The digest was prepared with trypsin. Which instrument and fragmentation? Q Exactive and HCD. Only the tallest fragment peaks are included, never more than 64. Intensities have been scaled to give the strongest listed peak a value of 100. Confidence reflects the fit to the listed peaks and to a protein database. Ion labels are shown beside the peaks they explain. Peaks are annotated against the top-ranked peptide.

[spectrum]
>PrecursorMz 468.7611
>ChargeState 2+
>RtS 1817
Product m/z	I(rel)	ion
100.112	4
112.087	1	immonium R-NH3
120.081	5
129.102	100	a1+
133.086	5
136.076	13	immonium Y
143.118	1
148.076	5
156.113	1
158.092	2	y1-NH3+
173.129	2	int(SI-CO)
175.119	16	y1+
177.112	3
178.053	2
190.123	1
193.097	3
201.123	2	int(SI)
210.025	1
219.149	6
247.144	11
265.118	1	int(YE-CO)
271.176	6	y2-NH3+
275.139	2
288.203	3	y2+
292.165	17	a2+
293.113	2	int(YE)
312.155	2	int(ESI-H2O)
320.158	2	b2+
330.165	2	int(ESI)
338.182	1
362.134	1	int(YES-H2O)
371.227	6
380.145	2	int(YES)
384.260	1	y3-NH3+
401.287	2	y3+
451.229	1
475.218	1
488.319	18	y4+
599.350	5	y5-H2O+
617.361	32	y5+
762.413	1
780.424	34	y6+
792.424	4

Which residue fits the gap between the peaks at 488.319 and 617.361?
Gap 129.042: glutamate (E), residue mass 129.043.

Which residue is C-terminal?
Arginine, i.e. R.

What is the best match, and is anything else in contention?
{"(+57.02)-VYESILR": 0.85}